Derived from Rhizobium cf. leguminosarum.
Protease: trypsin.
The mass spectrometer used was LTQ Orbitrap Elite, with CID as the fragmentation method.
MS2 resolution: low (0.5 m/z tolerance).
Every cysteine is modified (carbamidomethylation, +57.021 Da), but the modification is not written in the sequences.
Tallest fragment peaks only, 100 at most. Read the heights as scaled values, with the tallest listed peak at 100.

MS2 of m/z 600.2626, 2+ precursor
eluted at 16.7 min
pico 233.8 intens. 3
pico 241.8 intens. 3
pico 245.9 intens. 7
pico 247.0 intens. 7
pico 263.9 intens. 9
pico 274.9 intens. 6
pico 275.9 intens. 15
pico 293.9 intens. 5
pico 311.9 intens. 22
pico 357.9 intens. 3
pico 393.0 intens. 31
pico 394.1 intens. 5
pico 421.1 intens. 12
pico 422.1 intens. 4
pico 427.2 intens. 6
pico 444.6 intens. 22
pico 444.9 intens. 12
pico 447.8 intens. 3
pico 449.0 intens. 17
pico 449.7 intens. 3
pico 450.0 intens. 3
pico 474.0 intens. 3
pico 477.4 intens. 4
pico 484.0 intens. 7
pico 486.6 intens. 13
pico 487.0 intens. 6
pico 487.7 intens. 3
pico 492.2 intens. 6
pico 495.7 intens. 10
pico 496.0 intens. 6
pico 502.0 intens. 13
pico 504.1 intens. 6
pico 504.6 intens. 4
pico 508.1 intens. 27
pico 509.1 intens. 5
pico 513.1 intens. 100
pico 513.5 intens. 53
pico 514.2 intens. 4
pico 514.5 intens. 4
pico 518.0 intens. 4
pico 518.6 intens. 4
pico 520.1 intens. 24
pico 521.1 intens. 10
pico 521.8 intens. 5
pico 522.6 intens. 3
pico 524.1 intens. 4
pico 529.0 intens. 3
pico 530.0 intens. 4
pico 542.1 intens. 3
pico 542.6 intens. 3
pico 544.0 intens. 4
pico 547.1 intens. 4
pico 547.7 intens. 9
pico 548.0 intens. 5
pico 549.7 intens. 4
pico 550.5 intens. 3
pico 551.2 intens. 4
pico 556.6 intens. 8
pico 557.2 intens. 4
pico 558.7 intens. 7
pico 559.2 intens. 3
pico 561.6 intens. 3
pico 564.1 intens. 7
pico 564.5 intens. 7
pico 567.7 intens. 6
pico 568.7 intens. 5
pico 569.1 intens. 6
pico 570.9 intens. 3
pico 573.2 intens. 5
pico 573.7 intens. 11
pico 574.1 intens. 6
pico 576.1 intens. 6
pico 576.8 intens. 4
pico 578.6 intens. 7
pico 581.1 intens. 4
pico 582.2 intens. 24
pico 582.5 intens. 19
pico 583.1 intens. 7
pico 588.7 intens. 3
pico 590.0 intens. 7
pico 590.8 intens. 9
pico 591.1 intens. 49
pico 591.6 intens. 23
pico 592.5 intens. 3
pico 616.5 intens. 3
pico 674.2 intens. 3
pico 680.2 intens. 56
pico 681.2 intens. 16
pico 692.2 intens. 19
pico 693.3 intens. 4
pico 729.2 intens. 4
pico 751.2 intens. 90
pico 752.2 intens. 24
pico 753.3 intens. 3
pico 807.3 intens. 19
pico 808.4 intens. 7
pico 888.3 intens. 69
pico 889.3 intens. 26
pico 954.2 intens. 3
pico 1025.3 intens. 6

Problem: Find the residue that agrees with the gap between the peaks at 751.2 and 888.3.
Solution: Measured gap 137.1 versus residue mass 137.1: a match to histidine (H).

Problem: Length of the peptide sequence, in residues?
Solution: 11 residues in total.

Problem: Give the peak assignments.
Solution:
| m/z | ion |
|---|---|
| 393.0 | y3 +FAR |
| 508.1 | y4 +D |
| 680.2 | y6 +GD |
| 751.2 | y7 +A |
| 888.3 | y8 +H |
| 444.6 | y8++ |
| 311.9 | b3 +SSH |
| 449.0 | b4 +H |
| 520.1 | b5 +A |
| 692.2 | b7 +GD |
| 807.3 | b8 +D |
| 954.2 | b9 +F |
| 547.7 | y10-H2O++ |
| 293.9 | b3-H2O |
| 502.0 | b5-H2O |
| 559.2 | b6-H2O |
| 674.2 | b7-H2O |
| 421.1 | a4 |
| 513.1 | y9++ or b10++ |
| 591.1 | p-H2O++ |
| 394.1 | y3 13C |
| 509.1 | y4 13C |
| 521.1 | b5 13C |
| 681.2 | y6 13C |
| 693.3 | b7 13C |
| 752.2 | y7 13C |
| 808.4 | b8 13C |
| 889.3 | y8 13C |

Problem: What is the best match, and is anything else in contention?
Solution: SSHHAGDDFAR (0.99)

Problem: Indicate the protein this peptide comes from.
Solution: Lipoyl synthase (lipA, B5ZNB1, Rhizobium leguminosarum), residues 299 to 309 (other genes whose proteins hold it: 1).

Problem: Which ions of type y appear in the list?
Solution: y3, y4, y6, y7 and y8.

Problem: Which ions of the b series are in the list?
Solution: b3, b4, b5, b7, b8 and b9.

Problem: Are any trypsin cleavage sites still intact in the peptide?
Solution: No.